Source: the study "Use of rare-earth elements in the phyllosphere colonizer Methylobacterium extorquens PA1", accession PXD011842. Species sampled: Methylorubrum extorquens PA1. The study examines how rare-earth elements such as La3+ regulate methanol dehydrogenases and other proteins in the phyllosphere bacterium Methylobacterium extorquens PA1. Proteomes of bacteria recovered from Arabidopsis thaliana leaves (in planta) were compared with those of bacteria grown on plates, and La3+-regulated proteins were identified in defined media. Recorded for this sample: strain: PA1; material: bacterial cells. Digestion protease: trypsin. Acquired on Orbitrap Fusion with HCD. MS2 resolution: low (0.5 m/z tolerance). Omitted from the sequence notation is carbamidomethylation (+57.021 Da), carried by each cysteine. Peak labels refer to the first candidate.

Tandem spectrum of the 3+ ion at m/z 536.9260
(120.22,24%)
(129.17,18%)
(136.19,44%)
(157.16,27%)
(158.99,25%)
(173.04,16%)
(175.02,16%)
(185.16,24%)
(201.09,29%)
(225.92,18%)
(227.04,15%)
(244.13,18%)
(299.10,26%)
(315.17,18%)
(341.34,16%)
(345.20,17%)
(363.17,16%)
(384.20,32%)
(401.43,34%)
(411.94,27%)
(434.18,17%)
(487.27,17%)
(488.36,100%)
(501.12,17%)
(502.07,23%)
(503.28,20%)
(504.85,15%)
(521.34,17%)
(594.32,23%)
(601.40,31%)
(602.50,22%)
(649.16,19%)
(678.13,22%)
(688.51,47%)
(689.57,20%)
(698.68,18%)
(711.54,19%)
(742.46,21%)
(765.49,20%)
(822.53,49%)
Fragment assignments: {"immonium Y": 136.19, "y3": 401.43, "b7^2+": 411.94, "y4": 488.36, "y5": 601.40, "y6": 688.51, "y6 M+1": 689.57, "b6": 765.49, "b7": 822.53}
Best match: HYAETYGVSLSPER (0.99)
Molecular formula: C71H105N19O24
Monoisotopic mass: 1607.7580 Da
Precursor mass error: -1.1 ppm
Matched intensity: 37%
Cleavages seen: 6 of 13
Stretches of unproven order: H1-Y6, P12-R14